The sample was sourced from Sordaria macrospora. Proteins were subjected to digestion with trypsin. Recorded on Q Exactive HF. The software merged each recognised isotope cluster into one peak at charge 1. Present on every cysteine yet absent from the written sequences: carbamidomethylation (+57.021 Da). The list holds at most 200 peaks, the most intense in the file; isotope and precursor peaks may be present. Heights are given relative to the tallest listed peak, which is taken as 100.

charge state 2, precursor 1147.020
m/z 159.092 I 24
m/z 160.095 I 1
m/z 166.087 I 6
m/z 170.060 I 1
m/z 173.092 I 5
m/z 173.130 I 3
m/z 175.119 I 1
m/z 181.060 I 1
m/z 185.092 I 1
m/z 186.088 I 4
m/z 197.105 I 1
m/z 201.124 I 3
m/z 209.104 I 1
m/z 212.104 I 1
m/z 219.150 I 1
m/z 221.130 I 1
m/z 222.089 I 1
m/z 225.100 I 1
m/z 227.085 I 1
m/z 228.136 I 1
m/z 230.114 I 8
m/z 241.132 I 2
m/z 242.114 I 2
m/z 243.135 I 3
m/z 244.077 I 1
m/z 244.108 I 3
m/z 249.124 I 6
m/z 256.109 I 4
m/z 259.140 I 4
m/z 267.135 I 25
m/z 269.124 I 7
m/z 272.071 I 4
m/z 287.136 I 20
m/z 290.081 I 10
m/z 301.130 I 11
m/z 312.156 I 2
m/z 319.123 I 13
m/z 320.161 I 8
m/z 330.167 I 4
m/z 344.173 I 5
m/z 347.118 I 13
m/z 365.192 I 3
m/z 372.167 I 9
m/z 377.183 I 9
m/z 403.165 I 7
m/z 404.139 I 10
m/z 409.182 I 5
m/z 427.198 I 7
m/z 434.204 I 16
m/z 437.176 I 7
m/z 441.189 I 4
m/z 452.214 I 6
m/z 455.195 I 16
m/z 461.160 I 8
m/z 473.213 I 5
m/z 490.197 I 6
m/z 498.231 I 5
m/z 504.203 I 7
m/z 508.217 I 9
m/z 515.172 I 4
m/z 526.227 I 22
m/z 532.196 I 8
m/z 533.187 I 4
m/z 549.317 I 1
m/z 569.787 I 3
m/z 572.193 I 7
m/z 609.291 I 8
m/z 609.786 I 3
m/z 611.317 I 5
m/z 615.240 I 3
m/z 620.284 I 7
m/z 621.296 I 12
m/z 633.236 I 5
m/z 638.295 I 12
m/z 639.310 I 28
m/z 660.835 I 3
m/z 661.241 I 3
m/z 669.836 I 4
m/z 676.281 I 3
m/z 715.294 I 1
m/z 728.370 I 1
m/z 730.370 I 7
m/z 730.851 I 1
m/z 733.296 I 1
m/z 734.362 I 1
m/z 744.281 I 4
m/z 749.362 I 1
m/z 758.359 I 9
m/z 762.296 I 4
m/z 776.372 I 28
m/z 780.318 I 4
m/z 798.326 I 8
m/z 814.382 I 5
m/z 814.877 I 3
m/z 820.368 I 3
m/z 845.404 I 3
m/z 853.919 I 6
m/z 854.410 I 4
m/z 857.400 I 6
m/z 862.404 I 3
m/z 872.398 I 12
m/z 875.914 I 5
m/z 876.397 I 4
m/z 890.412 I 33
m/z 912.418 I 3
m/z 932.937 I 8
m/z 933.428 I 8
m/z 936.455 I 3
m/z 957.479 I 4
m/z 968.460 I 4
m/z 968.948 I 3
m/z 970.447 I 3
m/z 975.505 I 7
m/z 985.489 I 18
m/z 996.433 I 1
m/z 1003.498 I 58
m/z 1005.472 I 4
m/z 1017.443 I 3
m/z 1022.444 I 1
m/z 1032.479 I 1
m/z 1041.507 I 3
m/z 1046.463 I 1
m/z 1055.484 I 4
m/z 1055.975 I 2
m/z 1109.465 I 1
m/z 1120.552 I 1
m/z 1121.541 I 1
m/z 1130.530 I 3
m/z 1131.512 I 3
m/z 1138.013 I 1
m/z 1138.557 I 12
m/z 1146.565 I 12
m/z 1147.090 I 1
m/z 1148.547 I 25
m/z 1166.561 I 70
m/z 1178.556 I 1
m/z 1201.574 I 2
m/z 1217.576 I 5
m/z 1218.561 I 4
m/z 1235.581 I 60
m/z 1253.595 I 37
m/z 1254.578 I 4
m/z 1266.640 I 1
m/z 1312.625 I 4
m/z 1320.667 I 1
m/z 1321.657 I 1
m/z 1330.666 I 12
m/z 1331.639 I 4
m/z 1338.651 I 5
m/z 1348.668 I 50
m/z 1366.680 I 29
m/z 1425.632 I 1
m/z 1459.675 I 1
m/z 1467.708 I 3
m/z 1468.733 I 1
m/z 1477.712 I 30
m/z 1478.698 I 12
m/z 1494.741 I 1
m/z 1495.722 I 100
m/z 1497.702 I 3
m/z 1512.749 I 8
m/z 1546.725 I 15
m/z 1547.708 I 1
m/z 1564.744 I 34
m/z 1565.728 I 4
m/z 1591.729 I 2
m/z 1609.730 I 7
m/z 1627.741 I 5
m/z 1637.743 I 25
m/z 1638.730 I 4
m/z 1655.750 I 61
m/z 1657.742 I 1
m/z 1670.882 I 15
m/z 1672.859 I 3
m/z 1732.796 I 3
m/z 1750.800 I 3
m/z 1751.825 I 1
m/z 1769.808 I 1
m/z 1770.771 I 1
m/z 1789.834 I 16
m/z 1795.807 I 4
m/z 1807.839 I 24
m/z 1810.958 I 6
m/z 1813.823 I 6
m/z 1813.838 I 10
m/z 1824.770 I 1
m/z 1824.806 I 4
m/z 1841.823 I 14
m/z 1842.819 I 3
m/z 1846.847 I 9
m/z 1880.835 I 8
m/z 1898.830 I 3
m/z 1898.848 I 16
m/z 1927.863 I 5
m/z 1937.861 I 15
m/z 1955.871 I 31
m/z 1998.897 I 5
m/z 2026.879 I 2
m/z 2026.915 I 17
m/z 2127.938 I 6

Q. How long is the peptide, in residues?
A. It contains 20 residues.

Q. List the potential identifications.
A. ETSHALHNLYSLECWGGATF 0.99

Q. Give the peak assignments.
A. 159.092 (immonium W), 160.095 (immonium W iso1), 166.087 (y1), 173.092 (int. AT), 173.130 (int. SL-28), 186.088 (int. GGA), 197.105 (int. SH-28), 201.124 (int. SL), 209.104 (int. HA), 212.104 (int. GAT-18), 225.100 (int. SH), 228.136 (int. NL), 230.114 (int. GAT), 243.135 (int. LE), 244.108 (int. WG), 249.124 (y2-18), 267.135 (y2), 272.071 (int. EC-18), 287.136 (int. GGAT), 290.081 (int. EC), 301.130 (int. WGG), 312.156 (int. SLE-18), 319.123 (int. CW-28), 320.161 (y3-18), 330.167 (int. SLE), 347.118 (int. CW), 365.192 (int. LHN), 372.167 (int. WGGA), 377.183 (y4-18), 403.165 (int. LEC), 404.139 (int. CWG), 427.198 (a4), 434.204 (y5-18), 437.176 (b4-18), 452.214 (y5), 455.195 (b4), 461.160 (int. CWGG), 490.197 (int. SLEC), 498.231 (a5), 508.217 (b5-18), 526.227 (b5), 611.317 (a6), 620.284 (y6-18), 621.296 (b6-18), 638.295 (y6), 639.310 (b6), 758.359 (b7-18), 776.372 (b7), 780.318 (y7-18), 798.326 (y7), 872.398 (b8-18), 890.412 (b8), 912.418 (b15-18(2+)), 975.505 (a9), 985.489 (b9-18), 1003.498 (b9), 1022.444 (y9-18), 1055.484 (b19-18(2+)), 1109.465 (y10-18), 1138.013 (prec-18(2+)), 1166.561 (b10), 1235.581 (b11-18), 1253.595 (b11), 1348.668 (b12-18), 1366.680 (b12), 1477.712 (b13-18), 1495.722 (b13), 1637.743 (b14-18), 1655.750 (b14), 1750.800 (y15-17), 1813.838 (a15), 1824.806 (b15-17), 1841.823 (b15), 1842.819 (b15 iso1), 1880.835 (b16-18), 1898.848 (b16), 1937.861 (b17-18), 1955.871 (b17), 2026.915 (b18)